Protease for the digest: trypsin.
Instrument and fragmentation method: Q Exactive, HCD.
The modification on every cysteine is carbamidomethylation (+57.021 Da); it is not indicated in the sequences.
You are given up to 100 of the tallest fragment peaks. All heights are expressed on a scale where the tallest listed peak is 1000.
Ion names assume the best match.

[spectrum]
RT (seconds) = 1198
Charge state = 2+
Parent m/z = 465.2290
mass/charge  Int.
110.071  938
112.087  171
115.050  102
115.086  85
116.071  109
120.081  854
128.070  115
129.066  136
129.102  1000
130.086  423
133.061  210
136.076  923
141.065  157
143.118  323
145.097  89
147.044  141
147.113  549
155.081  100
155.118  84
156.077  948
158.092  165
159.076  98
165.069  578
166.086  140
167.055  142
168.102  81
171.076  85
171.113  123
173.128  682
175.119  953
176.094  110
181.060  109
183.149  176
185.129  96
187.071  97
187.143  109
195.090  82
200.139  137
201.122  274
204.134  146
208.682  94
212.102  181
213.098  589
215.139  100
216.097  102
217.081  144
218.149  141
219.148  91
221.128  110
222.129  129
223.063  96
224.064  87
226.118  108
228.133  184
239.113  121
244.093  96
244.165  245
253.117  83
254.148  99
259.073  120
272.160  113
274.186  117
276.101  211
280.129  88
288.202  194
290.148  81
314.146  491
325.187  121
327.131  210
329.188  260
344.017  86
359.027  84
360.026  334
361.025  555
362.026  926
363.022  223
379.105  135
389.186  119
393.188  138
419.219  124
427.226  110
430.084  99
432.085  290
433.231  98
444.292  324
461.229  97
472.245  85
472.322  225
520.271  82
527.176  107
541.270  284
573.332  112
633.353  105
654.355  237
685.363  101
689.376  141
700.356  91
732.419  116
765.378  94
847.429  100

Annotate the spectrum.
- imm. H, 110.07
- y1+, 156.08
- b2-CH4SO+, 212.10
- y2+, 213.10
- b2-NH3+, 259.07
- b2+, 276.10
- y3+, 314.15
- b3-CH4SO+, 325.19
- b3+, 389.19
- y4+, 427.23
- precursor-CH4SO++, 433.23
- y5+, 541.27
- y6+, 654.36
- y7-NH3+, 765.38

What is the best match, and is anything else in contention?
M[Oxidation]QLNITGH (prob. 99%)

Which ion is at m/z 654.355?
Peak at m/z 654.355, assigned y6+: the last 6 residues (LNITGH), charge 1+.

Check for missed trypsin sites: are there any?
Zero missed sites.

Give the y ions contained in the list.
y1, y2, y3, y4, y5 and y6.